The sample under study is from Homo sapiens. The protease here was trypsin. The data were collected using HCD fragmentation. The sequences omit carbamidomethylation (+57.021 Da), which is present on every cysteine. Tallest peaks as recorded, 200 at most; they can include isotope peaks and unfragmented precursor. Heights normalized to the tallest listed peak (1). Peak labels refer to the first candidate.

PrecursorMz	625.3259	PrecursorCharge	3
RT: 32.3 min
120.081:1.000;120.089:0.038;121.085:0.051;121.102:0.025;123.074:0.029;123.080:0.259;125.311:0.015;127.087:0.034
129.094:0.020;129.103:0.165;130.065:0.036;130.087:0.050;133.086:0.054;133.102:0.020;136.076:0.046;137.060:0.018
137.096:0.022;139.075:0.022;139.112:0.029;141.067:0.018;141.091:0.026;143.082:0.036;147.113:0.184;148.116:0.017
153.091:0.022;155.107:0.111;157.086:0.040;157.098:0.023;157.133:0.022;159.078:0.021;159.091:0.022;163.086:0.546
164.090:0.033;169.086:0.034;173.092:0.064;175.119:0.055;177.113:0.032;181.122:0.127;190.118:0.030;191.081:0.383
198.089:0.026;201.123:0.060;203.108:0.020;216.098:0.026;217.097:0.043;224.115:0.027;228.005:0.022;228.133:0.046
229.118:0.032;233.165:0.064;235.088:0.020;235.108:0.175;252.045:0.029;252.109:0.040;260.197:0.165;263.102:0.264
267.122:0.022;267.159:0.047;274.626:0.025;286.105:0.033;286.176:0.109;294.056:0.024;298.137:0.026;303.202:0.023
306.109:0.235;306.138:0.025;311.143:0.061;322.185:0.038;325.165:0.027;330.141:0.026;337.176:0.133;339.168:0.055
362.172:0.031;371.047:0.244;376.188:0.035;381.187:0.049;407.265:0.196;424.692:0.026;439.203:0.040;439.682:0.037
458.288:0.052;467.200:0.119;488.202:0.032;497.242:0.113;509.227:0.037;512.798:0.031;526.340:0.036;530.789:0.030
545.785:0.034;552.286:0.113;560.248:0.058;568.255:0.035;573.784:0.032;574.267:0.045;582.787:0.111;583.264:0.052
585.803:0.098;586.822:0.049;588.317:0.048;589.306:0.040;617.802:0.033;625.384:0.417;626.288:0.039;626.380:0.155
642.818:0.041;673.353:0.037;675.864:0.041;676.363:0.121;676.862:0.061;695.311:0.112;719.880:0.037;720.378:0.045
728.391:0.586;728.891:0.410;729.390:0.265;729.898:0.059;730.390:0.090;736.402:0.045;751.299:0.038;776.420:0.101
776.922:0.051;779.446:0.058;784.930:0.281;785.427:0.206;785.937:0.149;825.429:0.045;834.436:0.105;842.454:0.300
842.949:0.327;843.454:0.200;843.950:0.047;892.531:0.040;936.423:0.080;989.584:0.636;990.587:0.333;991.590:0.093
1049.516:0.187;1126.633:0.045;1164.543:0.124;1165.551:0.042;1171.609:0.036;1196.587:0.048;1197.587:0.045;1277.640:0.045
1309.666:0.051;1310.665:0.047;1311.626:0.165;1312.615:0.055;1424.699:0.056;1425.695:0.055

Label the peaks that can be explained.
147.113 is y1+ +K, 260.197 is y2+ +L, 407.265 is y3+ +F, 779.446 is y7+, 892.531 is y8+ +L, 989.584 is y9+ +P, 1126.633 is y10+ +H, 728.391 is y13++ +SQN, 784.930 is y14++ +L, 842.454 is y15++ +D, 191.081 is b1+ +(carb)-F, 306.109 is b2+ +D, 129.103 is y1-H2O+, 130.087 is y1-NH3+, 676.363 is y12-NH3++, 719.880 is y13-NH3++, 776.420 is y14-NH3++, 568.255 is b10-NH3++, 163.086 is a1+, 198.089 is int. SQ-H2O, 201.123 is int. LS, 216.098 is int. SQ, 224.115 is int. NH-CO, 229.118 is int. DL, 252.109 is int. NH, 330.141 is int. SQN, 467.200 is int. SQNH, 120.081 is imm F, 121.085 is imm F iso1, 148.116 is y1+ iso1, 164.090 is a1+ iso1, 676.862 is y12-NH3++ iso1, 720.378 is y13-NH3++ iso1, 728.891 is y13++ iso1, 729.390 is y13++ iso2, 729.898 is y13++ iso3, 776.922 is y14-NH3++ iso1, 785.427 is y14++ iso1, 842.949 is y15++ iso1, 843.454 is y15++ iso2, 843.950 is y15++ iso3, 990.587 is y9+ iso1, 991.590 is y9+ iso2

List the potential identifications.
(carb)-FDLSQNHPLGMAIFLK
Assignment confidence: 99%